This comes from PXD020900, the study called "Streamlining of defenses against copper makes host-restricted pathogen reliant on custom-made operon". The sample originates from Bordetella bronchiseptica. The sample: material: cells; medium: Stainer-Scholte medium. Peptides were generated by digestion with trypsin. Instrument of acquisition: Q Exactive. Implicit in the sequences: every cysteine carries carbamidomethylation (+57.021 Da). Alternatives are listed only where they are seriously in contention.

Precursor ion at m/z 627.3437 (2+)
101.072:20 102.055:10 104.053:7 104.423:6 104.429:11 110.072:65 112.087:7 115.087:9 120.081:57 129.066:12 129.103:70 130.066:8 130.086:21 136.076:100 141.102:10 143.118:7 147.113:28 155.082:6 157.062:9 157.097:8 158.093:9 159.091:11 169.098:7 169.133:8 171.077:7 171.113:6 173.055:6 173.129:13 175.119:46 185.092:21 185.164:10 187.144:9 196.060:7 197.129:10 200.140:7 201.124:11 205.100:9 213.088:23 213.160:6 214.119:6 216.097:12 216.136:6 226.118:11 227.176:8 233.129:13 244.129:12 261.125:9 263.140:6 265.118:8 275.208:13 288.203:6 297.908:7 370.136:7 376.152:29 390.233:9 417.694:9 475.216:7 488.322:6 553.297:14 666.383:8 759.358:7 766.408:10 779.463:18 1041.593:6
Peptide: DPYVLIYDKK (99%)
Molecular formula: C60H92N12O17 | Calculated mass: 1252.6703 Da | Explained intensity: 39% | Backbone bonds with an ion: 8 of 9 | Precursor neutral mass: 1252.673 Da | Specificity: one end was not made by the enzyme
Matched peaks:
129.103: y1-H2O
130.086: y1-NH3
136.076: imm Y
147.113: y1
185.092: a2
213.088: b2
275.208: y2
376.152: b3
390.233: y3
475.216: b4
553.297: y4
666.383: y5
779.463: y6
1041.593: y8